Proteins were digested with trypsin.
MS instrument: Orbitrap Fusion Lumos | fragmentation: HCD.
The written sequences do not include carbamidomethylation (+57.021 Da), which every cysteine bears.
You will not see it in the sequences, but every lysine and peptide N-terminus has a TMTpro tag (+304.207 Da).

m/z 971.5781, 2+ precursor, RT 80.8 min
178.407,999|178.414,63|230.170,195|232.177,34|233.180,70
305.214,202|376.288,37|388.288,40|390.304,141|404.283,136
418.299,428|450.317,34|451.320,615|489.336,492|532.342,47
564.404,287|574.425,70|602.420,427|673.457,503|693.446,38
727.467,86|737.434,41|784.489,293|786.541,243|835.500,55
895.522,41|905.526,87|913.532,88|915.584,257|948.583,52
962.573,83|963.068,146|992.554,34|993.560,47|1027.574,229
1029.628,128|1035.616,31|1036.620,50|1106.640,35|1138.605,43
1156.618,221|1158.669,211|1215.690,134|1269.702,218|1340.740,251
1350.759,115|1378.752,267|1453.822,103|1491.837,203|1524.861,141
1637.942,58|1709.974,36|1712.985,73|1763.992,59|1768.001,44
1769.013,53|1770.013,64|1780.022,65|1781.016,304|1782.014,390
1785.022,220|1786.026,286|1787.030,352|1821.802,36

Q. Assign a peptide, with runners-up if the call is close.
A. LALALENEGYIK
Match confidence: secure, 99%

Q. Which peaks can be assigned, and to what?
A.
305.214 intact tag
390.304 a1
418.299 b1
451.320 y1
489.336 b2
564.404 y2
574.425 a3
602.420 b3
673.457 b4
727.467 y3
784.489 y4
786.541 b5
895.522 y5-H2O
913.532 y5
915.584 b6
962.573 precursor-H2O++
963.068 precursor-NH3++
1027.574 y6
1029.628 b7
1138.605 y7-H2O
1156.618 y7
1158.669 b8
1215.690 b9
1269.702 y8
1340.740 y9
1350.759 a10
1378.752 b10
1453.822 y10
1491.837 b11
1524.861 y11
Probably mixed in: VQFGVLSPDELK (2+), giving b2 532.342, y3 693.446, b5 835.500, y5 905.526, b6 948.583, y6 992.554, b7 1035.616